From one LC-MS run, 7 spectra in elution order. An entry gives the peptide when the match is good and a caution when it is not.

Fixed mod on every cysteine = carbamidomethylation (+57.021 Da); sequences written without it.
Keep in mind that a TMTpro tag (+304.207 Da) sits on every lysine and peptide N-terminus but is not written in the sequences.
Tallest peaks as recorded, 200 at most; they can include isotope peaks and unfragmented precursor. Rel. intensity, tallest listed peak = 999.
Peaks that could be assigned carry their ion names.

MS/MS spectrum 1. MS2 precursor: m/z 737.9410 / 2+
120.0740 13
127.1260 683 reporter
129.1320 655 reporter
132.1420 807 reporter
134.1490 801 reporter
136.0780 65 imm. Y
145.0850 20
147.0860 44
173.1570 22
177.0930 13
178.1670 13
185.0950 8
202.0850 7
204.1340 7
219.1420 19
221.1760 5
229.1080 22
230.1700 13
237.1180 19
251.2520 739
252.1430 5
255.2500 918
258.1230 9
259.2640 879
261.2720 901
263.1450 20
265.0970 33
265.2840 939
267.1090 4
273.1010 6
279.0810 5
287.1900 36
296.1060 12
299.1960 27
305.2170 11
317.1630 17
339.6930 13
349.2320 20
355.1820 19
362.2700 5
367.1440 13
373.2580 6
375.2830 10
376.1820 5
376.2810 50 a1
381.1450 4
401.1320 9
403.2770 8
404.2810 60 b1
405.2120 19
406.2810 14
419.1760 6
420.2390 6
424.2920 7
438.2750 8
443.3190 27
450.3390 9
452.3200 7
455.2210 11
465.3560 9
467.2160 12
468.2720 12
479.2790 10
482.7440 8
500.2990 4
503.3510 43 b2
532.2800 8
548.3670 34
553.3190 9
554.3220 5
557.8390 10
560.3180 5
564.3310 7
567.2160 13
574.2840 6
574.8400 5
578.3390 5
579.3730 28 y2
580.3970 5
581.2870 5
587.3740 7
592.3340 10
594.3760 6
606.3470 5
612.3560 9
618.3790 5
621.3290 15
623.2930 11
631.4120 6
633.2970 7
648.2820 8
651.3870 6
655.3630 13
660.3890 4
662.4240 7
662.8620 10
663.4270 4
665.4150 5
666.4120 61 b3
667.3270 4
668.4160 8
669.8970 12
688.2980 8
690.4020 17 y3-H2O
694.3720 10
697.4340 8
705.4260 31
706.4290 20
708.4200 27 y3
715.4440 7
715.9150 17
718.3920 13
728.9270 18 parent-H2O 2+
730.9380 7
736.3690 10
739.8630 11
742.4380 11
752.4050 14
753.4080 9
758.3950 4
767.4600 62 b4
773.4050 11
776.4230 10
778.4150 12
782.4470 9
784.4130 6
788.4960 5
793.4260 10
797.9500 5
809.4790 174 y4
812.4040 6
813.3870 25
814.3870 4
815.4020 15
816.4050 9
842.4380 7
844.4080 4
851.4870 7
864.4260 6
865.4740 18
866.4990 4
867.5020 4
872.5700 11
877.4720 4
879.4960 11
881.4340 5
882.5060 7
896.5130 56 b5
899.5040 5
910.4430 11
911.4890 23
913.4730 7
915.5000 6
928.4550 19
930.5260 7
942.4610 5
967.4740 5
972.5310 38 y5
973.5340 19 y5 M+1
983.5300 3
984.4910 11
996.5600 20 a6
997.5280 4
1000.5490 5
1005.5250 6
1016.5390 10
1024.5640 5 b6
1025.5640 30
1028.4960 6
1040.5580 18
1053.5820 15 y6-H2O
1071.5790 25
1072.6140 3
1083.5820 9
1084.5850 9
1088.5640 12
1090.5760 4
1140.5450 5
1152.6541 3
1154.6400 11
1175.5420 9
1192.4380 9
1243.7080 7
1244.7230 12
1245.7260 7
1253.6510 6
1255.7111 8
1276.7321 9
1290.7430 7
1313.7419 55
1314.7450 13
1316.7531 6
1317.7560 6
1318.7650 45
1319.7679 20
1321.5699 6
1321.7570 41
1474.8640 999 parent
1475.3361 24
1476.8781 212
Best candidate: VVYTEQK
Match confidence: speculative

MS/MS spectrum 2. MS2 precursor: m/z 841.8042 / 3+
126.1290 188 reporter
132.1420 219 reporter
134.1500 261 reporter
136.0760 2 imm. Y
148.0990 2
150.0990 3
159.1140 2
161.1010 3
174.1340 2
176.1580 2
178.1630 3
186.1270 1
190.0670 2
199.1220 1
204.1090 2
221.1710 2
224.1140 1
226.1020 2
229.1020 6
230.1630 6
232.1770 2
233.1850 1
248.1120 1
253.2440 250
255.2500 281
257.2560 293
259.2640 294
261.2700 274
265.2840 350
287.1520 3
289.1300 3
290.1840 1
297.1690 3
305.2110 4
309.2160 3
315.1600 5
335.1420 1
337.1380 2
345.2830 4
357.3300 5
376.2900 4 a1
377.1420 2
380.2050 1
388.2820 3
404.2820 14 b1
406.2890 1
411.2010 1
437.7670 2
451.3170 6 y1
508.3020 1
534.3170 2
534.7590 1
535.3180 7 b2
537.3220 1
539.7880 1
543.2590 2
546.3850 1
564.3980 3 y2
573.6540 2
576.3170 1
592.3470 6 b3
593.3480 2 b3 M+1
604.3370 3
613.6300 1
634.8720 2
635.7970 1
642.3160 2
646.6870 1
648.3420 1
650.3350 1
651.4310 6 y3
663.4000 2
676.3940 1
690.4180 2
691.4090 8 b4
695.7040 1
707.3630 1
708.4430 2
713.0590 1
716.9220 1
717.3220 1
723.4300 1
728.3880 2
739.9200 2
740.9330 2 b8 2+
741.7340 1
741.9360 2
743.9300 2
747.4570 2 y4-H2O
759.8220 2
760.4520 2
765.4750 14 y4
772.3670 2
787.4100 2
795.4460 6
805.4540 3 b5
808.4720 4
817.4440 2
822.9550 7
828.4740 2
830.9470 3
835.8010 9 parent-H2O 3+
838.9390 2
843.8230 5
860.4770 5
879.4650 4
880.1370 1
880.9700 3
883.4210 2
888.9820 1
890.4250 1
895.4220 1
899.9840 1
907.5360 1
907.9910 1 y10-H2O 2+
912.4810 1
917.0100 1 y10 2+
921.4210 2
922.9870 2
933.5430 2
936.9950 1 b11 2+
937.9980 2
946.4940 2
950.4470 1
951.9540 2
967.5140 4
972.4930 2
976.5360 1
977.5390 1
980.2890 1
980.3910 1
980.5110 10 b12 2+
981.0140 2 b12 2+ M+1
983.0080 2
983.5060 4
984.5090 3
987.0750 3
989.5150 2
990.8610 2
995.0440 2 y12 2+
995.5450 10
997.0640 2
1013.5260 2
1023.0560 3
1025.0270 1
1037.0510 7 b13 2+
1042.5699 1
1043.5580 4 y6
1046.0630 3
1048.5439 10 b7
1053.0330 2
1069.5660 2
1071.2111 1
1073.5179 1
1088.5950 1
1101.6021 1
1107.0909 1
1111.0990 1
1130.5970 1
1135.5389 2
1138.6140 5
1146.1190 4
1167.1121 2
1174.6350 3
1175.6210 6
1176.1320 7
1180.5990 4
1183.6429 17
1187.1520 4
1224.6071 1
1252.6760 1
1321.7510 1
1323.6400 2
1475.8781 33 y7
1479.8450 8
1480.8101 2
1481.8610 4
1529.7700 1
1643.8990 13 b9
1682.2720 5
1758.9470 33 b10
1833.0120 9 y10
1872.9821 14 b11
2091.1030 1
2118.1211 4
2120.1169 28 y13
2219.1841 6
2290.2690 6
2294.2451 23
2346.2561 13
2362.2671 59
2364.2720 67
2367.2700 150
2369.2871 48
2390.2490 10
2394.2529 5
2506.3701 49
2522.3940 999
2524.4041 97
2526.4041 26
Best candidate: VMGVNQDKYDNSLK
Match confidence: good
Formula: C92[13C]21H186N22[15N]6O33S
Calculated monoisotopic mass: 2522.3984 Da
Precursor mass error: -3.0 ppm

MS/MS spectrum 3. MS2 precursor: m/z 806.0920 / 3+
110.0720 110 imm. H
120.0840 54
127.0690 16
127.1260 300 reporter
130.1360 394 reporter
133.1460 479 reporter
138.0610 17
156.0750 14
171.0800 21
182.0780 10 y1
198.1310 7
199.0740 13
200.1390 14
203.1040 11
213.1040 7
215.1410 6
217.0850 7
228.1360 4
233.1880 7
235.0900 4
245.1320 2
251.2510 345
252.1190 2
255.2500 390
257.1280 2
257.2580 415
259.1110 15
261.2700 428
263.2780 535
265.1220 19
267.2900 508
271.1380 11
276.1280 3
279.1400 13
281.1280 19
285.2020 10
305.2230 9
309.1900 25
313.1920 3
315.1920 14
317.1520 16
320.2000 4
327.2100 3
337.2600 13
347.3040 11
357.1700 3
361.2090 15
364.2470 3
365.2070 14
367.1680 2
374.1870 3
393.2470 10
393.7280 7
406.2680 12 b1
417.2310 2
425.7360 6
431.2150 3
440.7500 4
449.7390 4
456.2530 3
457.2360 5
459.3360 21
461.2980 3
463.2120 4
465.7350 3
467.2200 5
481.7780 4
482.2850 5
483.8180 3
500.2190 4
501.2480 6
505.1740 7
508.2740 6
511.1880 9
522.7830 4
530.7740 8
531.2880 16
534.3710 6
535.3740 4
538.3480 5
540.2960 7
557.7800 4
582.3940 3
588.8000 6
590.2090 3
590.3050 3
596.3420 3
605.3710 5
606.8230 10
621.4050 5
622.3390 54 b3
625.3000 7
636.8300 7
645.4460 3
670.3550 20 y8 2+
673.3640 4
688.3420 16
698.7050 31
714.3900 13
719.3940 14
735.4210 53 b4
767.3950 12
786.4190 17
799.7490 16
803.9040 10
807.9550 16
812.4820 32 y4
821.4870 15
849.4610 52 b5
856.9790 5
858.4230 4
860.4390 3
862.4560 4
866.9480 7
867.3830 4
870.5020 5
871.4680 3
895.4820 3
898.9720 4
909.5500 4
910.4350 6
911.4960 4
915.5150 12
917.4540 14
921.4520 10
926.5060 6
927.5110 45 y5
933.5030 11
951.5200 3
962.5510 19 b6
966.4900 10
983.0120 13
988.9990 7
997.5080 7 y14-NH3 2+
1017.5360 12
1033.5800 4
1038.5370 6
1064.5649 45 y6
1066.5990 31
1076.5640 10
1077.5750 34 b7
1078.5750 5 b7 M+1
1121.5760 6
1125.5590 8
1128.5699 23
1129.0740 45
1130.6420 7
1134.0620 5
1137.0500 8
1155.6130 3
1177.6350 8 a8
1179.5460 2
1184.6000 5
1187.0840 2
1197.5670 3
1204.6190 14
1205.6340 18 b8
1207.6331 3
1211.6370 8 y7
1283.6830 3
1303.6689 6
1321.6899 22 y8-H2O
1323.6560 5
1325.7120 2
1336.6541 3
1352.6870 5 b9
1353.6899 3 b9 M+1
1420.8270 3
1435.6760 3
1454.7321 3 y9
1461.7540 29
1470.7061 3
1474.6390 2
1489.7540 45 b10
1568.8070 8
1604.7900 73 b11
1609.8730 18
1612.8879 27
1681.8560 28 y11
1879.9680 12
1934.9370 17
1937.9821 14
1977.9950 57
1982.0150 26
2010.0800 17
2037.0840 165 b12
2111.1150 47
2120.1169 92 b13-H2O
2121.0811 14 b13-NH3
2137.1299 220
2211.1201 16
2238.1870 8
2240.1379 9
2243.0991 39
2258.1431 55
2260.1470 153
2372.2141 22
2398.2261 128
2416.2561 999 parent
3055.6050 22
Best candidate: TSELNLDQFHDKTPY
Match confidence: firm
Formula: C96[13C]14H168N22[15N]4O34
Calculated monoisotopic mass: 2415.2567 Da
Precursor mass error: -1.1 ppm

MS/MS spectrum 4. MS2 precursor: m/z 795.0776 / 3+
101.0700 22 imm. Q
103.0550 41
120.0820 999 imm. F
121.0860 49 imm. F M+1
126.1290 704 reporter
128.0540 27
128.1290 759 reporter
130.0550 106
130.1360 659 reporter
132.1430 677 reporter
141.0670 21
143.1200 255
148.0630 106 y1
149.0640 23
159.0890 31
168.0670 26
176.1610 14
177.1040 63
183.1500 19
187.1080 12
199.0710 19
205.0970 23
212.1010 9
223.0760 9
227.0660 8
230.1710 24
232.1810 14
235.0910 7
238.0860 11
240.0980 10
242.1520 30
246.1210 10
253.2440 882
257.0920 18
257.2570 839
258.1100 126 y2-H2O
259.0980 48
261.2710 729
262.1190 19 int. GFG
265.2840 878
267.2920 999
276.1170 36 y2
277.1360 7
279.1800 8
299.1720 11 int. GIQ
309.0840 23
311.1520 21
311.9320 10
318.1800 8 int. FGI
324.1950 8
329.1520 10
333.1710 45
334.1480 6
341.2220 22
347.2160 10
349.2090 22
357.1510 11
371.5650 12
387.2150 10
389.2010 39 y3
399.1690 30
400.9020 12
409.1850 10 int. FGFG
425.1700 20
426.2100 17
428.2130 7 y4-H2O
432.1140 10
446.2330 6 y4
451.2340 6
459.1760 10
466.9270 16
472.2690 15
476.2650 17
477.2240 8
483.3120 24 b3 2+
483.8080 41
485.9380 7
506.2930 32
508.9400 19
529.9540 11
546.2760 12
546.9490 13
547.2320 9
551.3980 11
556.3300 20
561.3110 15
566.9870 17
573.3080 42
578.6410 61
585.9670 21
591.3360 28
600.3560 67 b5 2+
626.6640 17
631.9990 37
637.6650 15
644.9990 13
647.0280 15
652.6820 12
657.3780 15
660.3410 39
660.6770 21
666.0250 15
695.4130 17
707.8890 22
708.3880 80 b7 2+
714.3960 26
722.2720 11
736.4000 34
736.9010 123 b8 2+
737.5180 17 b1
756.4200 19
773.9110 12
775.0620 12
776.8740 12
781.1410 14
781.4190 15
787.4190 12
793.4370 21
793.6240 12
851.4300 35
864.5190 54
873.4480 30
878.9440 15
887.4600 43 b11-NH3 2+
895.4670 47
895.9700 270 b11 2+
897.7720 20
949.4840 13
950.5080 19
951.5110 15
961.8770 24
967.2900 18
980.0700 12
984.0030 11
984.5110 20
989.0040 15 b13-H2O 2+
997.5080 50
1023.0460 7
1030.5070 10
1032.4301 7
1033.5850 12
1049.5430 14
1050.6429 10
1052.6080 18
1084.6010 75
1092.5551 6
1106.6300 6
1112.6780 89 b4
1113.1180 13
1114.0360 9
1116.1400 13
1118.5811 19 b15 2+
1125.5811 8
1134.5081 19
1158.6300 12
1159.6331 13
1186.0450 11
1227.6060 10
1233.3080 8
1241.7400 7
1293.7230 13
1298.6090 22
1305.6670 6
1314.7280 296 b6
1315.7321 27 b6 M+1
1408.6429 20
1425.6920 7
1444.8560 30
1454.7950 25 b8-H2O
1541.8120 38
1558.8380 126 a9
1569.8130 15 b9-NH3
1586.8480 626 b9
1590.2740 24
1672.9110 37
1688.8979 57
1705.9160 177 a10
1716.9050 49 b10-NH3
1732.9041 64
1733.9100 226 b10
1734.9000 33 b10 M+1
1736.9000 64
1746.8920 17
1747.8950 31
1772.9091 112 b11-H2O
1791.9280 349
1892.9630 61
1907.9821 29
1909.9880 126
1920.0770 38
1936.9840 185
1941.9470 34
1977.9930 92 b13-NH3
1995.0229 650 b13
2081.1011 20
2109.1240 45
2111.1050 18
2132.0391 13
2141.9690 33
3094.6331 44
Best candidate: KNNFSDTGNFGFGIQE
Match confidence: firm
Formula: C94[13C]14H161N23[15N]4O33
Calculated monoisotopic mass: 2382.2101 Da
Precursor mass error: +0.4 ppm

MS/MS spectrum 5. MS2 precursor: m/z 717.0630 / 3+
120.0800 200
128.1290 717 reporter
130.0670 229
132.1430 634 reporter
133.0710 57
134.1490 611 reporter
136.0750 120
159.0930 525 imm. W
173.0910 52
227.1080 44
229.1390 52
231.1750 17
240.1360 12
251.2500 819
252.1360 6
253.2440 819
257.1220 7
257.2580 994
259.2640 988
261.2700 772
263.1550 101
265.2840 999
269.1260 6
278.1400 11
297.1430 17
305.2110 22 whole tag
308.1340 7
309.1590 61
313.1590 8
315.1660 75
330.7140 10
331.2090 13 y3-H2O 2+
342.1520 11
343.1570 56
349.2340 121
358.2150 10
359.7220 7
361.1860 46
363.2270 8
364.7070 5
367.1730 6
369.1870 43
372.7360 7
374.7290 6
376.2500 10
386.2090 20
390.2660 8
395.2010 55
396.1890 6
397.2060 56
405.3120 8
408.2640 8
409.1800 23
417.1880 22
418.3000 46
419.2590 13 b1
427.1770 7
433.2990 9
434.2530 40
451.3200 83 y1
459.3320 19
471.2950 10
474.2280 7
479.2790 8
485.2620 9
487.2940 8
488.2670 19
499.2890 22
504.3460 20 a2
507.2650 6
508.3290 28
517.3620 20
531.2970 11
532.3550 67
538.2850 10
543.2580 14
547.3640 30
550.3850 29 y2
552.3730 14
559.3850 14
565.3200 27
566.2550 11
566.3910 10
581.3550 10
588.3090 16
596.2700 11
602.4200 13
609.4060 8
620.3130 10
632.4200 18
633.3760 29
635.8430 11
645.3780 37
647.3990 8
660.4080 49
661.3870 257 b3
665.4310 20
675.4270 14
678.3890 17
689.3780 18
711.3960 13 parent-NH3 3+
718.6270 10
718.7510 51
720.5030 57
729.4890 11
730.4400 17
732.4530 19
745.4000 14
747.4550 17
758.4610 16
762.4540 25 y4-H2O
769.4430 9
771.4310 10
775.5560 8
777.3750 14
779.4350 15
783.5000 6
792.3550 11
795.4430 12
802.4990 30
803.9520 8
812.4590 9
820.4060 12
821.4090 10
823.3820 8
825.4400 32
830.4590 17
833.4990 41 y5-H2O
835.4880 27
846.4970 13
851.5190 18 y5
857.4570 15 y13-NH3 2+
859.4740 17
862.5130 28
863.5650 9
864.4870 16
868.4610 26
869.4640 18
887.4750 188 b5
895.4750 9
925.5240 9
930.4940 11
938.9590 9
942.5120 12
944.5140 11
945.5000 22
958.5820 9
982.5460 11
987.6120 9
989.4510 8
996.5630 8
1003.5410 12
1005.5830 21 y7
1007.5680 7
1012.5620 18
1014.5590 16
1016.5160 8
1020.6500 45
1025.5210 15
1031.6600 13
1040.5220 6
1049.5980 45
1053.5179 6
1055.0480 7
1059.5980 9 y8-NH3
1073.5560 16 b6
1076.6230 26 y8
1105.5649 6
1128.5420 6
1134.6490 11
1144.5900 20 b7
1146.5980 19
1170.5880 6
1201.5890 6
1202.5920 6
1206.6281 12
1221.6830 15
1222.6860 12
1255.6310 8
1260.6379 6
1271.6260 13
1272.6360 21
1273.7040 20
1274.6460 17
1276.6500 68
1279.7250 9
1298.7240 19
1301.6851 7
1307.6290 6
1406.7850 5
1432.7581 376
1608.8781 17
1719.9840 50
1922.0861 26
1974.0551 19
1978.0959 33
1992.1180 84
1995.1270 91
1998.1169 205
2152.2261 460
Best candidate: NLEPEWAT[-18.0106]AATEVK
Match confidence: speculative
Not ruled out: NLEPEWATAAT[-18.0106]EVK, speculative

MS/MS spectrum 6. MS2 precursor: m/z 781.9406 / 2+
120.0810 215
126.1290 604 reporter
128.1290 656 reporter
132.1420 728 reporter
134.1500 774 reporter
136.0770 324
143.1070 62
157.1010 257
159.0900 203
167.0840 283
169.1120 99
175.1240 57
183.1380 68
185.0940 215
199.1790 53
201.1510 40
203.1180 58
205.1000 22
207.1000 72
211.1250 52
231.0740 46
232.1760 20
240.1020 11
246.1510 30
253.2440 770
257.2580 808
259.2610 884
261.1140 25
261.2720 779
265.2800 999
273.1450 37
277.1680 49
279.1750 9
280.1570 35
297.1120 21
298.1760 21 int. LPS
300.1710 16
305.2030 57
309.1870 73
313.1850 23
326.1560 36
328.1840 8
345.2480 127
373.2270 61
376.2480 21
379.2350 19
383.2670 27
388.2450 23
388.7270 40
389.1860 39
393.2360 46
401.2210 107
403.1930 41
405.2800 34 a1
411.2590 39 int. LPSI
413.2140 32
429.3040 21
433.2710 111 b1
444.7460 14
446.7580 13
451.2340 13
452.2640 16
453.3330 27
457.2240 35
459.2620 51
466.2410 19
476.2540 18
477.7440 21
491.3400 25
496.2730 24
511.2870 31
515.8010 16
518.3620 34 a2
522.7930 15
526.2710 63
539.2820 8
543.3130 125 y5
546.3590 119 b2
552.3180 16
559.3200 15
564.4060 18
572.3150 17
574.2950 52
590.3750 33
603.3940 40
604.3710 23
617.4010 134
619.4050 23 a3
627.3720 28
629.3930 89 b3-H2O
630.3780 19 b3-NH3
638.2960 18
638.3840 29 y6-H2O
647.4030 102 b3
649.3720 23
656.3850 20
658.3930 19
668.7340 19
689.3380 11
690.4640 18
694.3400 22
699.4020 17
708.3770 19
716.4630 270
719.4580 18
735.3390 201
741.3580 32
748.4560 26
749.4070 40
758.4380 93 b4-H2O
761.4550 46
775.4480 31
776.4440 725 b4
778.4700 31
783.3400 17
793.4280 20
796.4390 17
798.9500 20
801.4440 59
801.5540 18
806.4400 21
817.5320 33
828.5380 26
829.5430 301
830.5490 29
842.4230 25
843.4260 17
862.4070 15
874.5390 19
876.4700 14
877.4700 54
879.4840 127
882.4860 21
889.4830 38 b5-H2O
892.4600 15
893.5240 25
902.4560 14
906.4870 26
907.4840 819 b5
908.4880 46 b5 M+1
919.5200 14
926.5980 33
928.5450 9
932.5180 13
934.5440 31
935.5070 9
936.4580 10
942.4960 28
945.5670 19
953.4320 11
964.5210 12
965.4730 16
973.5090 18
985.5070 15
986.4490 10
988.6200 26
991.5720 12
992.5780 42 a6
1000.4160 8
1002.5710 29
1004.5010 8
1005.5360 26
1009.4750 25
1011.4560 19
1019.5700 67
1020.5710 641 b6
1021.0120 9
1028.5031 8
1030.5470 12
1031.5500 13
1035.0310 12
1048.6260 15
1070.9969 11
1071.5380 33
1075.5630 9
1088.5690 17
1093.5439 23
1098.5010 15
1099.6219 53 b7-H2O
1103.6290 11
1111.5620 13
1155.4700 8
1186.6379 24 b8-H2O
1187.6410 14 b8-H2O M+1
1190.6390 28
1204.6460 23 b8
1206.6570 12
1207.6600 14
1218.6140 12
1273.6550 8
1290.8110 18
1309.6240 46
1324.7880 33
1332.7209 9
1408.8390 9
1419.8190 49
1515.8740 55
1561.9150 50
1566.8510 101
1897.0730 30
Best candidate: QLTEMLPSILN
Match confidence: firm
Formula: C63[13C]7H120N14[15N]2O21S
Calculated monoisotopic mass: 1561.8710 Da
Precursor mass error: -2.8 ppm

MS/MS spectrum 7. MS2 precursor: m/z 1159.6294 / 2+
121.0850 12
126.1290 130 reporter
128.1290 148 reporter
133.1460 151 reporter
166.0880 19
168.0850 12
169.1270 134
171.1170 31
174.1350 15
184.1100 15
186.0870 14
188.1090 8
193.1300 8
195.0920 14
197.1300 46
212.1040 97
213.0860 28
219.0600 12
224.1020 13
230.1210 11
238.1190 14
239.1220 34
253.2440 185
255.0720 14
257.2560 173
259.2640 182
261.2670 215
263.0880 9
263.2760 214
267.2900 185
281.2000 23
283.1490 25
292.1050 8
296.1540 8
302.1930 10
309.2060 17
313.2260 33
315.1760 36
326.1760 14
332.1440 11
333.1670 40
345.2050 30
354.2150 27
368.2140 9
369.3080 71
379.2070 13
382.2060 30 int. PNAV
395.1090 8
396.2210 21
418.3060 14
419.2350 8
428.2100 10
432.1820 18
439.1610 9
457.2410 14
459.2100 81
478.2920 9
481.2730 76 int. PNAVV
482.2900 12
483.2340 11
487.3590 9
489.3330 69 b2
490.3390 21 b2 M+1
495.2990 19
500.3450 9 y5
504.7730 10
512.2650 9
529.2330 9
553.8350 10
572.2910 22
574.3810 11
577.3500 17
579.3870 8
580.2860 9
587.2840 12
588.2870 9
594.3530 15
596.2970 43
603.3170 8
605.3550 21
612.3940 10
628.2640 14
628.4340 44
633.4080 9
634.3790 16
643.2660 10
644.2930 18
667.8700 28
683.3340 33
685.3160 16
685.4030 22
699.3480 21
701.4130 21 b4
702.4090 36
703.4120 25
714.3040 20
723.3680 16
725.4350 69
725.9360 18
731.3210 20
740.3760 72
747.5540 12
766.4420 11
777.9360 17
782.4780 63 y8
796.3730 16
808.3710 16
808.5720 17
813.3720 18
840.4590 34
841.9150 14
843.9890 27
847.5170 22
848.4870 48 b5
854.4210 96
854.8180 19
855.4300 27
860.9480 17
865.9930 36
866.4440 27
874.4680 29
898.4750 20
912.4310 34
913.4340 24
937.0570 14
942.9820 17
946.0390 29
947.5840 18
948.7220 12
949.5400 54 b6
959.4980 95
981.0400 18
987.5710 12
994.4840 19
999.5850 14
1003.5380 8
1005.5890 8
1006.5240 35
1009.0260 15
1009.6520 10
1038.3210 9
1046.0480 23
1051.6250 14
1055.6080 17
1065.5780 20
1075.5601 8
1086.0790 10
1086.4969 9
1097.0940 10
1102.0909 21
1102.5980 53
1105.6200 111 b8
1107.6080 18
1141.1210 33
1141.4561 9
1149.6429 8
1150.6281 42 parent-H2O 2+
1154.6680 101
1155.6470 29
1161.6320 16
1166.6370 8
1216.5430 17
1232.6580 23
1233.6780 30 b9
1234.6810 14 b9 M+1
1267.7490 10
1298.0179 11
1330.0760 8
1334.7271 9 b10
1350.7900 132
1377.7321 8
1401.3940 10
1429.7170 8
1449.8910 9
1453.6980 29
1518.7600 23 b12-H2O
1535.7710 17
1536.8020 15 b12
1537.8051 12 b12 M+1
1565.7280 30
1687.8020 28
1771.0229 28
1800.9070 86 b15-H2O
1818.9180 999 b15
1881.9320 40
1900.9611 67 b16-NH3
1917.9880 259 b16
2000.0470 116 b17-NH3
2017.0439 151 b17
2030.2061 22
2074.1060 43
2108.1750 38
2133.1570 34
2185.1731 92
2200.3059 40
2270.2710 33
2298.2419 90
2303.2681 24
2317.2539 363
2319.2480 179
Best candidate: ALPDFTGVQTSDPNAVVIGL
Match confidence: firm
Formula: C98[13C]7H169N23[15N]2O33
Calculated monoisotopic mass: 2317.2490 Da
Precursor mass error: -2.1 ppm

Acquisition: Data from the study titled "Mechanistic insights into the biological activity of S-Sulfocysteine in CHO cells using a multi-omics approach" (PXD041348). The analysed material came from Cricetulus griseus. Conditions of this sample: run type: fraction series; strain: CHO-K1 GS; material: cells; extract: tryptic peptides, high pH reversed-phase fraction; fraction: fraction 3. Peptides were produced with trypsin as the protease. Mass spectrometer: timsTOF Pro.